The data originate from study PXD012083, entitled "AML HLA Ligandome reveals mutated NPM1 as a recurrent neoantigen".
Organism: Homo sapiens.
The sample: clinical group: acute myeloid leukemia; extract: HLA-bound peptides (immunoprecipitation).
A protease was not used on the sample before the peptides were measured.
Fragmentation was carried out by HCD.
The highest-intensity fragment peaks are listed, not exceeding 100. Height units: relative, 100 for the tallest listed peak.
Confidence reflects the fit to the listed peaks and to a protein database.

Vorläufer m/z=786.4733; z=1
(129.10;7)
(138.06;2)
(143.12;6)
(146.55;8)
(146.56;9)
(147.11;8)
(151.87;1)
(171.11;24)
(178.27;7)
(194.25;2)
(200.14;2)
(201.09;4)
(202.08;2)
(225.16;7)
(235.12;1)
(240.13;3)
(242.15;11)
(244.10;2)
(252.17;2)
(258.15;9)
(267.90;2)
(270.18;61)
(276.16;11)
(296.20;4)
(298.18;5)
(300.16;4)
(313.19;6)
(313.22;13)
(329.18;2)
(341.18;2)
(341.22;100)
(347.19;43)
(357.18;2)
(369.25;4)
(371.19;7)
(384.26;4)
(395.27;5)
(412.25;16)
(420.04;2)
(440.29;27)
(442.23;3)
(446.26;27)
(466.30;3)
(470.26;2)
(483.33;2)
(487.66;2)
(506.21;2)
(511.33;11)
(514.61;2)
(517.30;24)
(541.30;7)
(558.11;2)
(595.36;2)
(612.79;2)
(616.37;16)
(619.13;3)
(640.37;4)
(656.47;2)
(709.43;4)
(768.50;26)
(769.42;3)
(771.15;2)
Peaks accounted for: {"147.11": "y1 +K", "276.16": "y2 +E", "347.19": "y3 +A", "446.26": "y4 +V", "517.30": "y5 +A", "616.37": "y6 +V", "171.11": "b2 +AV", "270.18": "b3 +V", "341.22": "b4 +A", "440.29": "b5 +V", "511.33": "b6 +A", "640.37": "b7 +E", "129.10": "y1-H2O", "258.15": "y2-H2O", "329.18": "y3-H2O", "143.12": "a2", "313.22": "a4", "483.33": "a6", "201.09": "int. AE", "242.15": "int. AVA", "300.16": "int. VAE", "369.25": "int. VVAV", "371.19": "int. AVAE"}
Leading candidate: AVVAVAEK (near certain)
Formula: C35H63N9O11
Calculated mass: 785.4647 Da
Mass error: +1.7 ppm
Cleavages seen: 6 of 7
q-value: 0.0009
Source protein: Selenoprotein H (SELENOH, Q8IZQ5)
Observed mass: 785.466 Da
Residues the ladder does not order: A1-V2